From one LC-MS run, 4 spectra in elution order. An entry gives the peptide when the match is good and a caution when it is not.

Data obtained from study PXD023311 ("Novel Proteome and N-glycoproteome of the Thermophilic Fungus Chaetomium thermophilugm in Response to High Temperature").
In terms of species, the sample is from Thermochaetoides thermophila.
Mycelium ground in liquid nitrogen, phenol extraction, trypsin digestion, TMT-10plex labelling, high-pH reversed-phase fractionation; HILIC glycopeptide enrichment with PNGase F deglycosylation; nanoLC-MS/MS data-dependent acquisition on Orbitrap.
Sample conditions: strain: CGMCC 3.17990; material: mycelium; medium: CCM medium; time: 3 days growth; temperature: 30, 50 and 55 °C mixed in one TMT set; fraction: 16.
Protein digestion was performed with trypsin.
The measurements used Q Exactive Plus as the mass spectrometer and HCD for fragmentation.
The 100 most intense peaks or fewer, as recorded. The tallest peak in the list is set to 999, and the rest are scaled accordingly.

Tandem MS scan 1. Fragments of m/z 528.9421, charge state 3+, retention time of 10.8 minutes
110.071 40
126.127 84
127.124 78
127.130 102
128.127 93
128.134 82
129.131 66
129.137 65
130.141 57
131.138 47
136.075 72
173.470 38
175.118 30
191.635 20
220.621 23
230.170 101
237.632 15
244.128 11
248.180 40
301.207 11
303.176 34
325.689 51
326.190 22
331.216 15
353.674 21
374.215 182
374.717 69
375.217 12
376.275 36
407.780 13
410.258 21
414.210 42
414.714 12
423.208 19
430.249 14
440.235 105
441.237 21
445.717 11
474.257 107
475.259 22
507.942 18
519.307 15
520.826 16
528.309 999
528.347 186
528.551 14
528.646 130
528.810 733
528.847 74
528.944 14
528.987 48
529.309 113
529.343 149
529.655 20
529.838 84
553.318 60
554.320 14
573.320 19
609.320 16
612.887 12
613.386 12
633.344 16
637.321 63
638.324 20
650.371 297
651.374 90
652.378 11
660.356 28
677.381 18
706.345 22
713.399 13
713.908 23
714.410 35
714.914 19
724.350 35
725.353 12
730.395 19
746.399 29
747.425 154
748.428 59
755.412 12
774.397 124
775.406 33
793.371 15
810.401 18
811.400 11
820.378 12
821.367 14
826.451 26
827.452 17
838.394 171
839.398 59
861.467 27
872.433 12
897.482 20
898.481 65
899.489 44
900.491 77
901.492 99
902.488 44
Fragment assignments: Imm-H = 110.071; tag reporter = 126.127; tag reporter = 127.124; tag reporter = 127.130; tag reporter = 128.127; tag reporter = 128.134; tag reporter = 129.131; tag reporter = 129.137; tag reporter = 130.141; tag reporter = 131.138; Imm-Y = 136.075; y1 = 175.118; y4 2+ = 220.621; tag ion = 230.170; y3 = 303.176; y6 2+ = 325.689; y6 2+ isotope = 326.190; y7 2+ = 374.215; y7 2+ isotope = 374.717; y7 2+ 2nd isotope = 375.217; b2-CH4SO = 410.258; y4-NH3 = 423.208; y4 = 440.235; y4 isotope = 441.237; b2 = 474.257; b2 isotope = 475.259; precursor 3+ = 528.944; y5 = 553.318; y5 isotope = 554.320; b3-CH4SO = 573.320; a3 = 609.320; y6-NH3 = 633.344; b3 = 637.321; b3 isotope = 638.324; y6 = 650.371; y6 isotope = 651.374; y6 2nd isotope = 652.378; b4-CH4SO = 660.356; b4-H2O = 706.345; b4 = 724.350; b4 isotope = 725.353; y7-NH3 = 730.395; y7 = 747.425; y7 isotope = 748.428; b5-CH4SO = 774.397; b5-CH4SO isotope = 775.406; a5 = 810.401; a5 isotope = 811.400; b5-H2O = 820.378; b5-NH3 = 821.367; b5 = 838.394; b5 isotope = 839.398; y8 = 861.467
Match: (+229.16)-PM(+15.99)YSNPPIHGAR
Confidence: very high
Formula: C67[13C]4H110N19[15N]O19S

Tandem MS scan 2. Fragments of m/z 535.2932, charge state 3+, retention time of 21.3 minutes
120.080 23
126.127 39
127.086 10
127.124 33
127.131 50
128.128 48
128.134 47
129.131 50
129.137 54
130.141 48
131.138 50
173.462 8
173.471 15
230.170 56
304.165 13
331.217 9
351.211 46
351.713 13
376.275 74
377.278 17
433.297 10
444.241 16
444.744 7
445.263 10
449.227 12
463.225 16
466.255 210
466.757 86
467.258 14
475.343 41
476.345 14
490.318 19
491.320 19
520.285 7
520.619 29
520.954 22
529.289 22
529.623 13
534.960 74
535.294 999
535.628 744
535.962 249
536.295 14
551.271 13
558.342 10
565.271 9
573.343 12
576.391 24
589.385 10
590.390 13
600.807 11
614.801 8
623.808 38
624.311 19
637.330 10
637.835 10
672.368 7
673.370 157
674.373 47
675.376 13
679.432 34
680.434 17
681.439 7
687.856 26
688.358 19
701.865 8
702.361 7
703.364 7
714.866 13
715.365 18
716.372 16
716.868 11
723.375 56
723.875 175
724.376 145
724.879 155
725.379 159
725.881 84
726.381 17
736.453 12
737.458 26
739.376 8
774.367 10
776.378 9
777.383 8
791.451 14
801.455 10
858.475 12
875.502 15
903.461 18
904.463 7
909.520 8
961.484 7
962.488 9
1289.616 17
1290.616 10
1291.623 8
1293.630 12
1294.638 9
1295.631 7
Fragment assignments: Imm-F = 120.080; tag reporter = 126.127; tag reporter = 127.124; tag reporter = 127.131; tag reporter = 128.128; tag reporter = 128.134; tag reporter = 129.131; tag reporter = 129.137; tag reporter = 130.141; tag reporter = 131.138; tag ion = 230.170; int(GFV) = 304.165; b1 = 331.217; y1 = 376.275; y1 isotope = 377.278; b2 = 445.263; y6 2+ = 466.255; y6 2+ isotope = 466.757; y6 2+ 2nd isotope = 467.258; y2 = 475.343; y2 isotope = 476.345; precursor-H2O 3+ = 529.289; precursor-H2O 3+ isotope = 529.623; precursor 3+ = 535.294; precursor 3+ isotope = 535.628; precursor 3+ 2nd isotope = 535.962; precursor 3+ 3rd isotope = 536.295; b3 = 558.342; y9 2+ = 637.330; y9 2+ isotope = 637.835; b4 = 673.370; b4 isotope = 674.373; b4 2nd isotope = 675.376; y4 = 679.432; y4 isotope = 680.434; y4 2nd isotope = 681.439
Match: (+229.16)-TNLDTEGFVK(+229.16) with a sodium ion in place of a proton (+21.982 Da) (unlocalised)
Confidence: high

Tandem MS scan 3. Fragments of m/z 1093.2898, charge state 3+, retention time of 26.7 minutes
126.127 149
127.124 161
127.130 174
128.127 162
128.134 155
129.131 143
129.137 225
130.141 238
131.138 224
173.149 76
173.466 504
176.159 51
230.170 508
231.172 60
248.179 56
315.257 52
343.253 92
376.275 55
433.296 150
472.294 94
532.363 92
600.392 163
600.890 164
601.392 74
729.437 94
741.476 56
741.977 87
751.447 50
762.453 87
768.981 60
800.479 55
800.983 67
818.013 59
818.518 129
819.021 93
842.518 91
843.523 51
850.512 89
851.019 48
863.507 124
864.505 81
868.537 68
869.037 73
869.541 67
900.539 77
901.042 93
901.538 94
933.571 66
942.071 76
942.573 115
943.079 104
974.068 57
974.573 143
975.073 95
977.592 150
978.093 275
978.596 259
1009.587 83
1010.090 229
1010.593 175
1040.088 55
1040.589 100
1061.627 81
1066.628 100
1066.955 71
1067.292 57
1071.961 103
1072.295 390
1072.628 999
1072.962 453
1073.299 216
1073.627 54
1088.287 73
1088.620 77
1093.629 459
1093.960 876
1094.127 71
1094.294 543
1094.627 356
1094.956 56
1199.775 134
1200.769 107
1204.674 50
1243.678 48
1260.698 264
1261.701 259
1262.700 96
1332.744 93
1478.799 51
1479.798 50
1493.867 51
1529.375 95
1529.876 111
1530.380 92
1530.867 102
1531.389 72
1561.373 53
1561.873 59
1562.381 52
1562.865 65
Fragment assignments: tag reporter = 126.127; tag reporter = 127.124; tag reporter = 127.130; tag reporter = 128.127; tag reporter = 128.134; tag reporter = 129.131; tag reporter = 129.137; tag reporter = 130.141; tag reporter = 131.138; tag ion = 230.170; tag ion isotope = 231.172; a1 = 315.257; b1 = 343.253; y1 = 376.275; b2 = 472.294; b7 2+ = 600.392; b7 2+ isotope = 600.890; b7 2+ 2nd isotope = 601.392; b5 = 729.437; y4 = 762.453; b11 2+ = 800.479; b11 2+ isotope = 800.983; b6 = 842.518; b6 isotope = 843.523; y5 = 863.507; y5 isotope = 864.505; b13 2+ = 900.539; b13 2+ isotope = 901.042; b13 2+ 2nd isotope = 901.538; b14 2+ = 974.068; b15 2+ = 1009.587; precursor-CH4SO 3+ = 1071.961; b7 = 1199.775; b7 isotope = 1200.769; y9-NH3 = 1243.678; y9 = 1260.698; y9 isotope = 1261.701; y9 2nd isotope = 1262.700; y11 = 1478.799; y11 isotope = 1479.798
Match: (+229.16)-IETGVLK(+229.16)PGM(+15.99)VVTFAPSNVTTE(+57.02)VK(+229.16)
Confidence: low

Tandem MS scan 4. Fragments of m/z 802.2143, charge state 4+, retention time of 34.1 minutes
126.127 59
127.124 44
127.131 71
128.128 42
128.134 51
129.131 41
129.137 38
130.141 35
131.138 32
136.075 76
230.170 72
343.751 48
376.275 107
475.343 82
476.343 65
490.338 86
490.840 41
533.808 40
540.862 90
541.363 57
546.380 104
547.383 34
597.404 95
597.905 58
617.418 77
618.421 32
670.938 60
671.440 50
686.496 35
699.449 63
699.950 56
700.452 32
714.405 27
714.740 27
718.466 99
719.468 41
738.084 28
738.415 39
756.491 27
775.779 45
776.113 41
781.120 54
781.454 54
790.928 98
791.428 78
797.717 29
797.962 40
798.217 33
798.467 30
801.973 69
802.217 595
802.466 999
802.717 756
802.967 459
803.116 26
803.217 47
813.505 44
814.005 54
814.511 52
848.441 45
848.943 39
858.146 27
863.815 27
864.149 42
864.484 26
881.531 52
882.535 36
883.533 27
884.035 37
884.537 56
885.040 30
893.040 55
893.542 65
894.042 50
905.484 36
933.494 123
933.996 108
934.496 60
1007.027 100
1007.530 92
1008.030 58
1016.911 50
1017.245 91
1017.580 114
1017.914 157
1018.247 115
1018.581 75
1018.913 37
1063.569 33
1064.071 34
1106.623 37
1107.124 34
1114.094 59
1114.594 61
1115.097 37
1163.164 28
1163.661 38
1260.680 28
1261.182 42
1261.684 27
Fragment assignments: no ion series assigned
Match: no reliable match